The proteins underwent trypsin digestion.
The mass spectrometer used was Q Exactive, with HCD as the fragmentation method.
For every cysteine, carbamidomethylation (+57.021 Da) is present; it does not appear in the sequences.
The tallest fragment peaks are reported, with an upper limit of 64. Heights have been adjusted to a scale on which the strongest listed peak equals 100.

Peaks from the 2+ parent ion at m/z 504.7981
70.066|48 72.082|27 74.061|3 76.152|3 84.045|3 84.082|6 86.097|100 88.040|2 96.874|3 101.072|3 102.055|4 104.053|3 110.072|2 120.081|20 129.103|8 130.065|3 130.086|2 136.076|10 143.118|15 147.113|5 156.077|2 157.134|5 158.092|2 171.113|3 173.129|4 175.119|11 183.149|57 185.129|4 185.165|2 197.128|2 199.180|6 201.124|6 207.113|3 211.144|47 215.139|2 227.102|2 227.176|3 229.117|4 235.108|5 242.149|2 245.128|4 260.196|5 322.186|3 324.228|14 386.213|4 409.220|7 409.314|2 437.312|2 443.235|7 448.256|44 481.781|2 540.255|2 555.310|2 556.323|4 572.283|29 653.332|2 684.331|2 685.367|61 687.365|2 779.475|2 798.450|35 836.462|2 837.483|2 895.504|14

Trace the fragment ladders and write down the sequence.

For the precursor at m/z 504.7981 in charge state 2+, the neutral mass is 1007.582 Da.

y series from the C-terminal end, starting value H2O + H+ (19.018):
y1 175.119: +156.101 = R
y2 322.186: +147.067 = F
y3 409.220: +87.034 = S
y4 572.283: +163.063 = Y
y5 685.367: +113.084 = L/I
y6 798.450: +113.083 = L/I
y7 895.504: +97.054 = P
Step from the last y ion to MH+: 113.08 = L/I

b ions in order from the N-terminus, measured from a proton (1.007):
b2 211.144: +210.137 = a gap, perhaps L/I + P
b3 324.228: +113.084 = L/I
b4 437.312: +113.084 = L/I

Peptide match LPILYSFR; calc. mass 1007.580 Da. Note that the steps do not separate L from I.

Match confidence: very strong
Fragment matches: 70.066: imm P; 86.097: imm L/I; 120.081: imm F; 136.076: imm Y; 158.092: y1-NH3; 175.119: y1; 183.149: a2; 199.180: int IL-CO; 207.113: int SF-CO; 211.144: b2; 227.176: int IL; 235.108: int SF; 322.186: y2; 324.228: b3; 409.220: y3; 409.314: a4; 437.312: b4; 448.256: y7^2+; 572.283: y4; 685.367: y5; 798.450: y6; 895.504: y7